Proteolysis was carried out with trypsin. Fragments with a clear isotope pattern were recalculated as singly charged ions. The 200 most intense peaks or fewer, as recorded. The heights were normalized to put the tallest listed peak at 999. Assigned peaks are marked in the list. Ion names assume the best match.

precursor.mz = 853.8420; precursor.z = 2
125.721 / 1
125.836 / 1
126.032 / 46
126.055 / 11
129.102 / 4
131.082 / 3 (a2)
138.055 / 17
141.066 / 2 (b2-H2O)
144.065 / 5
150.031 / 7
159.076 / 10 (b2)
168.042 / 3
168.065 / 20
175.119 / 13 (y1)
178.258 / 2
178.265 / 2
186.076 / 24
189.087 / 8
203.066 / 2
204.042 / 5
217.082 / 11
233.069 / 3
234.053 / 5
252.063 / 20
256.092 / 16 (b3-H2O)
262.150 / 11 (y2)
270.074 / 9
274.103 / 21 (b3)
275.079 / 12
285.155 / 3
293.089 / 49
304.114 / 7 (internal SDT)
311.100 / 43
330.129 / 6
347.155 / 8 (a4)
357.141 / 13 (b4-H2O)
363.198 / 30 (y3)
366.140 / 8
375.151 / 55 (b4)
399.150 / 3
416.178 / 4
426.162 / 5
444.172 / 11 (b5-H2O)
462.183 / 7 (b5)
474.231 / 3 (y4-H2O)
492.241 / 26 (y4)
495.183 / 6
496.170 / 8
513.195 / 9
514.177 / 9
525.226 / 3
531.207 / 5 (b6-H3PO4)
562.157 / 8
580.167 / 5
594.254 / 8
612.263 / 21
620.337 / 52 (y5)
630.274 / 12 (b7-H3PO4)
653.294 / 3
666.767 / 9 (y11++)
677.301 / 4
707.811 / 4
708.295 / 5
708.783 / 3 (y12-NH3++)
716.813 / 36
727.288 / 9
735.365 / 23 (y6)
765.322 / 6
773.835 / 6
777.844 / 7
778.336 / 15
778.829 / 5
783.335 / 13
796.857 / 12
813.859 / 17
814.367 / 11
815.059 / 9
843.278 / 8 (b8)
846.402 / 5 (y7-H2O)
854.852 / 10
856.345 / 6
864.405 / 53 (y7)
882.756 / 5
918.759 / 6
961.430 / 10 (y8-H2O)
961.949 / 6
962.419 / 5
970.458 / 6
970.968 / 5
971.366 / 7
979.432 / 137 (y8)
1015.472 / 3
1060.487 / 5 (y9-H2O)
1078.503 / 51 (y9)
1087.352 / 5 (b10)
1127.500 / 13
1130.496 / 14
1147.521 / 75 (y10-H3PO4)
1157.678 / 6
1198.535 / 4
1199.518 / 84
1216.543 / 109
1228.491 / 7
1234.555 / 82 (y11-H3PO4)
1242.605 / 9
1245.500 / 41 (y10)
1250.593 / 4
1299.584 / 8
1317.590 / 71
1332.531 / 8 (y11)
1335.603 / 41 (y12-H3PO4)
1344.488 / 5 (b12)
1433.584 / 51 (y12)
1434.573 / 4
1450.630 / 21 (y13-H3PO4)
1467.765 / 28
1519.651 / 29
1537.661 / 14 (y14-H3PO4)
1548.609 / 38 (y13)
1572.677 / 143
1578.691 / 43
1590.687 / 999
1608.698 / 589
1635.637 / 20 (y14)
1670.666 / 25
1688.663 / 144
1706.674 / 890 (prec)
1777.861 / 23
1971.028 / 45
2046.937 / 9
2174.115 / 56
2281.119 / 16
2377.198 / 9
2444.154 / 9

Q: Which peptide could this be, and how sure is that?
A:
1. ASDTSS(ph)VDEDKETSR (very high, 98%)